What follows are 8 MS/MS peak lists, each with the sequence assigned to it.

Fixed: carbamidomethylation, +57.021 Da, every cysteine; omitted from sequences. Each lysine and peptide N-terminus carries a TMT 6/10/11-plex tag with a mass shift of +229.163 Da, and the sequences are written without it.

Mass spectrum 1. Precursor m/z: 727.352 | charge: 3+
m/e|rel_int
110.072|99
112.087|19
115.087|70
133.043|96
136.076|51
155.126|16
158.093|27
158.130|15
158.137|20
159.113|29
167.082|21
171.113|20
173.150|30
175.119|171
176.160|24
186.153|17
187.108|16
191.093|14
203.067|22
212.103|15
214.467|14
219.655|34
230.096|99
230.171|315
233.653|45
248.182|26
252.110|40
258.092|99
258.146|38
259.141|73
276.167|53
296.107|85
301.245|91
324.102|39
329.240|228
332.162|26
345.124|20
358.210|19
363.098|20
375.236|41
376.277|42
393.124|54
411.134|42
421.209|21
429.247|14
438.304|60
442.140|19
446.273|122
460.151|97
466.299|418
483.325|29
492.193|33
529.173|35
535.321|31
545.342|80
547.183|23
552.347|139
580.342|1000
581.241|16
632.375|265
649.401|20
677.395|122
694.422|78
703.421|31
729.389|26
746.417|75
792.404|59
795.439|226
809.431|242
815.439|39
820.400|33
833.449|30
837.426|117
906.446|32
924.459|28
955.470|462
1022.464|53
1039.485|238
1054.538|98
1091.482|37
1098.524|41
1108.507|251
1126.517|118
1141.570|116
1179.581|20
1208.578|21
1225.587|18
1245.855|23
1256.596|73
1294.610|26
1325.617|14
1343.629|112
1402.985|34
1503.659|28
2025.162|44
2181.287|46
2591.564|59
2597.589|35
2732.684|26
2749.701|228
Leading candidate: VHNPCSDSVCYSVAVTR (confidence 0.99)
Calculated mass: 2179.0353 Da; Explained intensity: 82%; Protein: Signal-induced proliferation-associated 1-like protein 1 (SIPA1L1, O43166); Location: 741-757; Order not shown by the fragments: none
Assignments: {"y1": 175.119, "y2": 276.167, "y3": 375.236, "y4": 446.273, "y5": 545.342, "y6": 632.375, "y7": 795.439, "y8": 955.470, "y9": 1054.538, "y10": 1141.570, "y11": 1256.596, "y12": 1343.629, "y13": 1503.659, "b1": 329.240, "b2": 466.299, "b2²⁺": 233.653, "b3": 580.342, "b4": 677.395, "b5": 837.426, "b6": 924.459, "b7": 1039.485, "b8": 1126.517, "b9": 1225.587, "y1-NH3": 158.093, "y2-NH3": 259.141, "y3-NH3": 358.210, "y4-NH3": 429.247, "y12-H2O": 1325.617, "b5-NH3": 820.400, "b6-H2O": 906.446, "b7-NH3": 1022.464, "b8-H2O": 1108.507, "a1": 301.245, "a2": 438.304, "a3": 552.347, "a4": 649.401, "a5": 809.431, "a8": 1098.524, "int SV-CO": 159.113, "int VA": 171.113, "int SV": 187.108, "int SD": 203.067, "int NP": 212.103, "int PC-CO": 230.096, "int HN": 252.110, "int PC": 258.092, "int SVA": 258.146, "int CY-CO": 296.107, "int CY": 324.102, "int PCS": 345.124, "int CSD": 363.098, "int CYS-H2O": 393.124, "int CYS": 411.134, "int YSVA": 421.209, "int PCSD": 460.151, "int PCSDS": 547.183, "imm(H)": 110.072, "imm(R-NH3)": 112.087, "imm(C(cam))": 133.043, "imm(Y)": 136.076, "whole tag": 230.171}

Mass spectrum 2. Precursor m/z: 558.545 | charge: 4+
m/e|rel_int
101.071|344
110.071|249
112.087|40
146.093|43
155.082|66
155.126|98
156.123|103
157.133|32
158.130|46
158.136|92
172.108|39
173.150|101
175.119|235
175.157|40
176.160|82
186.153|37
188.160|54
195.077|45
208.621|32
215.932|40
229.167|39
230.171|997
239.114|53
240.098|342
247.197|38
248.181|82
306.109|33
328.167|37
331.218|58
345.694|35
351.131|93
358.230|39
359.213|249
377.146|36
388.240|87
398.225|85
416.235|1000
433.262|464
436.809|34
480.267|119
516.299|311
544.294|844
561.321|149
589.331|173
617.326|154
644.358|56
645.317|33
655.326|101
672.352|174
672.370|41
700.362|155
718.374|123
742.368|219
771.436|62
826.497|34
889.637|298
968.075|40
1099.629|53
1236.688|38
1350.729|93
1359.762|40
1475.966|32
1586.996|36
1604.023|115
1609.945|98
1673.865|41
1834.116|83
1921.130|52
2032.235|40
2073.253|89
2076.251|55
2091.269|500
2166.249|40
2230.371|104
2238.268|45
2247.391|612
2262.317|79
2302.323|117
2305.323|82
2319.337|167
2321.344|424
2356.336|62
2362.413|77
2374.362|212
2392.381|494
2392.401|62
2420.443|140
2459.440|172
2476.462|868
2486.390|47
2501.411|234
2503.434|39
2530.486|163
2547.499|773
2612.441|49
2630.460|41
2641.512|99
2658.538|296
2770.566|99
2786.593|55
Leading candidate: YSHTVNHKPM[+15.9949]VCQR (confidence 0.90)
Calculated mass: 2230.1505 Da; Explained intensity: 19%; Protein: UPF0461 protein C5orf24 (C5orf24, Q7Z6I8); Location: 42-55; Order not shown by the fragments: Y1-S2, V5-Q13
Assignments: {"y1": 175.119, "b2": 480.267, "b3": 617.326, "b4": 718.374, "y5-CH4SO": 645.317, "y6-CH4SO": 742.368, "y7-CH4SO": 1099.629, "y8-CH4SO": 1236.688, "y9-CH4SO": 1350.729, "b4-H2O": 700.362, "a3": 589.331, "imm(Q)": 101.071, "imm(H)": 110.071, "imm(R-NH3)": 112.087, "whole tag": 230.171}

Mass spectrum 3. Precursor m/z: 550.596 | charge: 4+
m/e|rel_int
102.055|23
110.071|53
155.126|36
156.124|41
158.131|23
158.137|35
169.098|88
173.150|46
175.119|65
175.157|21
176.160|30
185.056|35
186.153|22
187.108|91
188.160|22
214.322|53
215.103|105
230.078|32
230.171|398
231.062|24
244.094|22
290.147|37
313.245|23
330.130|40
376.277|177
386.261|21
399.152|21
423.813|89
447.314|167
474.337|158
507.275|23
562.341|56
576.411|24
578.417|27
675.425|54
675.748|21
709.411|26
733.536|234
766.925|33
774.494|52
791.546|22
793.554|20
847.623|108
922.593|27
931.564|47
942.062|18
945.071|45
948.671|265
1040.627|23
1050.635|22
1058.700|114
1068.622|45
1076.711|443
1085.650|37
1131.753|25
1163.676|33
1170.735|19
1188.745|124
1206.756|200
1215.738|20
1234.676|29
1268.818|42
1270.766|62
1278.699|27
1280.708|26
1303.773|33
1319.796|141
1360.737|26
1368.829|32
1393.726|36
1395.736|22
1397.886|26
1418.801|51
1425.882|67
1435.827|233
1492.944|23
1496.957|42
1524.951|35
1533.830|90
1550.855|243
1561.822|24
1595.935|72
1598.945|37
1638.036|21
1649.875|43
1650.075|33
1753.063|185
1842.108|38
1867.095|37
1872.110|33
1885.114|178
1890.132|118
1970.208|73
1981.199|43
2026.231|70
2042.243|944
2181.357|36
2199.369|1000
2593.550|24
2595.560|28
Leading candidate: NTKEHKVIDAK (confidence 0.90)
Calculated mass: 2198.3558 Da; Explained intensity: 30%; Protein: Transcriptional regulator ATRX (ATRX, P46100); Location: 428-438; Order not shown by the fragments: N1-E4
Assignments: {"y1": 376.277, "y2": 447.314, "y3": 562.341, "y4": 675.425, "y5": 774.494, "y6": 1131.753, "y7": 1268.818, "b4": 931.564, "b5": 1068.622, "b6": 1425.882, "b7": 1524.951, "b8": 1638.036, "b9": 1753.063, "a5": 1040.627, "a6": 1397.886, "a7": 1496.957, "prec": 2199.369, "imm(E)": 102.055, "imm(H)": 110.071, "whole tag": 230.171}

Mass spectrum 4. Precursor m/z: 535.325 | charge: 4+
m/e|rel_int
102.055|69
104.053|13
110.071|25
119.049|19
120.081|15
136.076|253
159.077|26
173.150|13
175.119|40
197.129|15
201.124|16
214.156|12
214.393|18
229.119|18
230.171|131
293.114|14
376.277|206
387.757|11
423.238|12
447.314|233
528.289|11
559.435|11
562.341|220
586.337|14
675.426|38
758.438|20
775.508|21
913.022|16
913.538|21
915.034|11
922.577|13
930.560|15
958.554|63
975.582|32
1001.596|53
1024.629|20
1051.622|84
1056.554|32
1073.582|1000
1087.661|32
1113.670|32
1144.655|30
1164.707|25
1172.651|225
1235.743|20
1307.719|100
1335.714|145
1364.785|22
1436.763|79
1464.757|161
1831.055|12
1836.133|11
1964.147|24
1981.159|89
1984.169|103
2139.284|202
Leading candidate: KTSFEIAELKER (confidence 0.90)
Calculated mass: 2137.2715 Da; Explained intensity: 12%; Protein: YEATS domain-containing protein 4 (YEATS4, O95619); Location: 189-200; Order not shown by the fragments: K1-S3, L9-E11
Assignments: {"y1": 175.119, "y4²⁺": 387.757, "y7": 1087.661, "b3": 775.508, "b4": 922.577, "b5": 1051.622, "b6": 1164.707, "b7": 1235.743, "b8": 1364.785, "a1": 559.435, "imm(E)": 102.055, "imm(F)": 120.081, "whole tag": 230.171}

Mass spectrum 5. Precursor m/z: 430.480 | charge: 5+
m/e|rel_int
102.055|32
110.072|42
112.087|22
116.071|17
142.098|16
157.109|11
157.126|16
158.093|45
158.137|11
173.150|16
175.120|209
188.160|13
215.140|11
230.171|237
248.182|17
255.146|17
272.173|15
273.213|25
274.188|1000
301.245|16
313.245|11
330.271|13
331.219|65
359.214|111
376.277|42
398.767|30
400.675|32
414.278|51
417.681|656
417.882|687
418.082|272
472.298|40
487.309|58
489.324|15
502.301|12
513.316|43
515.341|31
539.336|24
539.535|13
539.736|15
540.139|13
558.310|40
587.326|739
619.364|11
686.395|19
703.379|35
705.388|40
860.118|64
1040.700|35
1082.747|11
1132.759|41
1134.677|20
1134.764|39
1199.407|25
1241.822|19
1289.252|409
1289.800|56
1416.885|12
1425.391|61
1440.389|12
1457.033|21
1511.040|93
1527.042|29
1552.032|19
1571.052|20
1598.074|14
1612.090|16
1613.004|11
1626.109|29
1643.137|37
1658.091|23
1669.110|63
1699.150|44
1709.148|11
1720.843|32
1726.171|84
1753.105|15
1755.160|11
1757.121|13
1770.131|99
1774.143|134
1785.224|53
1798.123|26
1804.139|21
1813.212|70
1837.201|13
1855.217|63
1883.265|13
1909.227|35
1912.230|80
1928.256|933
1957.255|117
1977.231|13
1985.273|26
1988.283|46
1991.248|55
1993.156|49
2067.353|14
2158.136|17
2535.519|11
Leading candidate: EM[+15.9949]VSKLKKPR (confidence 0.90)
Calculated mass: 2147.3636 Da; Explained intensity: 34%; Protein: 6-phosphogluconate dehydrogenase, decarboxylating (PGD, P52209); Location: 60-69; Order not shown by the fragments: V3-S4, K5-K8
Assignments: {"y1": 175.120, "y2": 272.173, "y6": 1457.033, "y8": 1643.137, "b1": 359.214, "y1-H2O": 157.109, "y1-NH3": 158.093, "y2-NH3": 255.146, "y5-NH3": 1082.747, "y7-NH3": 1527.042, "y8-NH3": 1626.109, "y9-CH4SO": 1726.171, "b8-CH4SO": 1813.212, "b9-NH3": 1957.255, "a1": 331.219, "prec-CH4SO⁵⁺": 417.681, "imm(E)": 102.055, "imm(R-NH3)": 112.087, "whole tag": 230.171, "prec-CH4SO⁵⁺+i": 417.882, "prec-CH4SO⁵⁺+2i": 418.082}

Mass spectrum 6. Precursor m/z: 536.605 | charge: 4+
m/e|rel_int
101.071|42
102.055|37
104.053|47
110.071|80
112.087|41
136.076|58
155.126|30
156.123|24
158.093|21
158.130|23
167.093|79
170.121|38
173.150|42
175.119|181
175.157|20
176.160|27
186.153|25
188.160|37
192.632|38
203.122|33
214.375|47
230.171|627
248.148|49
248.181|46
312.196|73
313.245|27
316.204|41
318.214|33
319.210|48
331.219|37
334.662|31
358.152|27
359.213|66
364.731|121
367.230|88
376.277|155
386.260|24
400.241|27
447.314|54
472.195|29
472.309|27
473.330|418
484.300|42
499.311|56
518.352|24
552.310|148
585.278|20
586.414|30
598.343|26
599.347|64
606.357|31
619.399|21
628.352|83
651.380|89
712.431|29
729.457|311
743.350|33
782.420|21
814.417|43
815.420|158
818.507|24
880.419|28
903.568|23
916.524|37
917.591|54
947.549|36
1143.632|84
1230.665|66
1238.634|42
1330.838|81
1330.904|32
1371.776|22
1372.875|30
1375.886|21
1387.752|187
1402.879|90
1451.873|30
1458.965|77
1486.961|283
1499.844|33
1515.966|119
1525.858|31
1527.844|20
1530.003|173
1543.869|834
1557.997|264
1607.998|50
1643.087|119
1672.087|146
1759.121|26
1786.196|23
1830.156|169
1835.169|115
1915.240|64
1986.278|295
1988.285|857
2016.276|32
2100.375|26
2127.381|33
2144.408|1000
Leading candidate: EIAKKTQALPK (confidence 0.90)
Calculated mass: 2142.3912 Da; Explained intensity: 22%; Protein: Adenosine kinase (ADK, P55263); Location: 260-270; Order not shown by the fragments: I2-Q7
Assignments: {"y1": 376.277, "y2": 473.330, "y3": 586.414, "b1": 359.213, "b7": 1486.961, "b8": 1557.997, "a1": 331.219, "a7": 1458.965, "a8": 1530.003, "imm(Q)": 101.071, "imm(E)": 102.055, "whole tag": 230.171}

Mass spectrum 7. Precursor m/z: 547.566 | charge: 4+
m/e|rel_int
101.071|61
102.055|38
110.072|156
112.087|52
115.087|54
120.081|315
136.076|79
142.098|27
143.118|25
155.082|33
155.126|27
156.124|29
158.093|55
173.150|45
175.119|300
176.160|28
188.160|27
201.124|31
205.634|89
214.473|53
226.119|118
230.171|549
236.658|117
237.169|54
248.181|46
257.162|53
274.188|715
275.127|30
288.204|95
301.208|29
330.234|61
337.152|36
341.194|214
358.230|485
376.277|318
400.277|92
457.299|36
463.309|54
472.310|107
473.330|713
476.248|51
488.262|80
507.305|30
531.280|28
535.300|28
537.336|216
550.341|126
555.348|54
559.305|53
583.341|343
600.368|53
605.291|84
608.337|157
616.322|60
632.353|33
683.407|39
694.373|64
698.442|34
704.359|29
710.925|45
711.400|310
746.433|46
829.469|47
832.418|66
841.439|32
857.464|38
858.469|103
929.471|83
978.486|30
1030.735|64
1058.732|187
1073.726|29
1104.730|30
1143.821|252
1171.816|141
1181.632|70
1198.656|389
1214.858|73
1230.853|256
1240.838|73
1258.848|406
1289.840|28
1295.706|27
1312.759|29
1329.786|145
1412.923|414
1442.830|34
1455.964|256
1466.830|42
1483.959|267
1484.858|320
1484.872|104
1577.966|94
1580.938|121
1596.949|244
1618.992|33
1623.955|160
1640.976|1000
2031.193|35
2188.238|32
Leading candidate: QPQQFPSRPPPPQPK (confidence 0.99)
Calculated mass: 2186.2366 Da; Explained intensity: 35%; Protein: Disintegrin and metalloproteinase domain-containing protein 9 (ADAM9, Q13443); Location: 782-796; Order not shown by the fragments: P2-Q3, P6-R8, P12-Q13
Assignments: {"y1": 376.277, "y2": 473.330, "y2²⁺": 237.169, "y4": 698.442, "y10": 1329.786, "b1": 358.230, "b3": 583.341, "b4": 711.400, "b5": 858.469, "b8": 1198.656, "b9": 1295.706, "y10-NH3": 1312.759, "b4-NH3": 694.373, "b5-NH3": 841.439, "b8-NH3": 1181.632, "a1": 330.234, "a3": 555.348, "a4": 683.407, "int PSR": 341.194, "int FPSR": 488.262, "int PSRPP": 535.300, "int PSRPPP": 632.353, "imm(Q)": 101.071, "imm(R-NH3)": 112.087, "imm(F)": 120.081, "whole tag": 230.171}

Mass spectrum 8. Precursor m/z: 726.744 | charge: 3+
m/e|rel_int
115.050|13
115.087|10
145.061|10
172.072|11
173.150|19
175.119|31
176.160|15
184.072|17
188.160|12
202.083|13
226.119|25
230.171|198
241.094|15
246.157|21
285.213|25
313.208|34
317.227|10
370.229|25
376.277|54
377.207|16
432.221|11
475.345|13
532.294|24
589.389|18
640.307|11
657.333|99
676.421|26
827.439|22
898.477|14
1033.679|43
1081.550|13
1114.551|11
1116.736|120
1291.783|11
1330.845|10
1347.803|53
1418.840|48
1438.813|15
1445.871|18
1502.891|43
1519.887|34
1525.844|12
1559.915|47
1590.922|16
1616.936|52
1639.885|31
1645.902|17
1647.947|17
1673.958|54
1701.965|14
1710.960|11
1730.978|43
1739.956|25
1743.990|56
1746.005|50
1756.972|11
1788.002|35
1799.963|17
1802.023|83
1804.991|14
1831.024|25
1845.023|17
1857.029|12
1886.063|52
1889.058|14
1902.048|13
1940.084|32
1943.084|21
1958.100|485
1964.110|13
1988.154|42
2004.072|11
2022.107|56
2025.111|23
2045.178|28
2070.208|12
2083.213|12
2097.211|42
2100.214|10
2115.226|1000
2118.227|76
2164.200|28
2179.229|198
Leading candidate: M[+15.9949]GPGATAGGAEKSNVK (confidence 0.90)
Calculated mass: 2177.2083 Da; Explained intensity: 18%; Protein: Ras-related protein Rab-1A (RAB1A, P62820); Location: 176-191; Order not shown by the fragments: G2-P3, G8-E11
Assignments: {"y1": 376.277, "y2": 475.345, "y3": 589.389, "y4": 676.421, "y5": 1033.679, "y9": 1347.803, "y10": 1418.840, "y11": 1519.887, "y12": 1590.922, "y13": 1647.947, "y15": 1802.023, "b1": 377.207, "b2-CH4SO": 370.229, "b11-CH4SO": 1081.550, "b12-CH4SO": 1438.813, "b13-CH4SO": 1525.844, "b14-CH4SO": 1639.885, "whole tag": 230.171}

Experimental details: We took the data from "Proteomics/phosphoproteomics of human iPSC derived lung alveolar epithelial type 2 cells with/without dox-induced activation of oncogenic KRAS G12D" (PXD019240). The analysed material came from Homo sapiens. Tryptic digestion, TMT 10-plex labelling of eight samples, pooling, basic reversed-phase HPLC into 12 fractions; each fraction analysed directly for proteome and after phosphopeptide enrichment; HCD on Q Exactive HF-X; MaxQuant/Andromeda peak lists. Digested with trypsin. The instrument used was Q Exactive HF-X. The software merged each recognised isotope cluster into one peak at charge 1.